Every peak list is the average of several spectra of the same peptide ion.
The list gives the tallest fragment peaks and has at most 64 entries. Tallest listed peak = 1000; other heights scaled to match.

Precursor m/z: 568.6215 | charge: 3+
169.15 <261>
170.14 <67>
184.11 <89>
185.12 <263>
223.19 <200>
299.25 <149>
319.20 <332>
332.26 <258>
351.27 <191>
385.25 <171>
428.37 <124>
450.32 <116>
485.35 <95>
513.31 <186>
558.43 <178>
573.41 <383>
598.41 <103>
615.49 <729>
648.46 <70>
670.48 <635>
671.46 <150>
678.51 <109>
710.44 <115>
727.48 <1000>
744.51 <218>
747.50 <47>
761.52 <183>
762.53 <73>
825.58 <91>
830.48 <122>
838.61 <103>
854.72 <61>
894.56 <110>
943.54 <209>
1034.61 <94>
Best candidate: HIWPLNSEGPVSPDR - highly likely, 90%
Mods: none | Formula: C76H114N22O23 | Calculated monoisotopic mass: 1702.8427 Da | Cleavages seen: 3 of 14 | Order not shown by the fragments: H1-N6, S7-G9, V11-R15
Ions assigned: 223.19 (a2+); 573.41 (y5+); 670.48 (y6+); 671.46 (y6+ isotope); 710.44 (y7-NH3+); 727.48 (y7+ or y13++); 744.51 (b6-NH3+); 761.52 (b6+); 762.53 (b6+ isotope); 830.48 (b7-H2O+); 943.54 (y9+); 1034.61 (b9+)

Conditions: The sample was prepared from Zea mays. Fragmentation = HCD. Fragments were measured at unit resolution, so match them within 0.5 m/z.